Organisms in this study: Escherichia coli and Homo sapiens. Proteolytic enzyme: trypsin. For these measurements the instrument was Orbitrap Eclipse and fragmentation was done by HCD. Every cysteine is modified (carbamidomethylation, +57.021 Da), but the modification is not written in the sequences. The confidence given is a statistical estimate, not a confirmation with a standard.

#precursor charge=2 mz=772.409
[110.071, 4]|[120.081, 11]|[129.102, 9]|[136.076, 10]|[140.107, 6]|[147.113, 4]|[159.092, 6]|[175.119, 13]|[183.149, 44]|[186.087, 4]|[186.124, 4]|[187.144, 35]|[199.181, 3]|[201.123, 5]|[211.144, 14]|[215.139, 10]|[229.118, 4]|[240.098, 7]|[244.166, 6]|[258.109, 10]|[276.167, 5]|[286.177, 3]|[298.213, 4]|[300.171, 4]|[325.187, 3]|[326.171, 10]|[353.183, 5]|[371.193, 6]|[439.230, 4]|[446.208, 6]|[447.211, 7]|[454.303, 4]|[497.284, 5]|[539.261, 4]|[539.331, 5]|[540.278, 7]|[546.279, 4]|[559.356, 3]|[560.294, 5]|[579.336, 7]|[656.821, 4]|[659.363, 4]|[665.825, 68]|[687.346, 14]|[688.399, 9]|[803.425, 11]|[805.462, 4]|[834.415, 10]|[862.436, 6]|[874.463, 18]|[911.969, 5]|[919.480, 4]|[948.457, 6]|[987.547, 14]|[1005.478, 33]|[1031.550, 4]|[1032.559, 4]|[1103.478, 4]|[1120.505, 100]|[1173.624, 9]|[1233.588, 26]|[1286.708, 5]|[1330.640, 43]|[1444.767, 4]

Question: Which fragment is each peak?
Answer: 175.119 y1+ +R | 276.167 y2+ +T | 559.356 y5+ +GLI | 688.399 y6+ +E | 803.425 y7+ +N[Deamidated] | 874.463 y8+ +A | 987.547 y9+ +L | 1173.624 y10+ +W | 1286.708 y11+ +L | 258.109 b2+ +EQ | 371.193 b3+ +L | 240.098 b2-H2O+ | 353.183 b3-H2O+ | 539.261 b4-H2O+ | 159.092 imm. W

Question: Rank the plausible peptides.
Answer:
1) EQLWLAN[Deamidated]EGLITR, probability 99%

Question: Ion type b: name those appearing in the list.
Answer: b2 and b3.

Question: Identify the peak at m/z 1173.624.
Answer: The identity of the m/z 1173.624 peak is y10+: the last 10 residues (WLANEGLITR), charge 1+.

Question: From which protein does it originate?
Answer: Ras GTPase-activating-like protein IQGAP1 (IQGAP1, P46940, Homo sapiens), residues 739 to 751.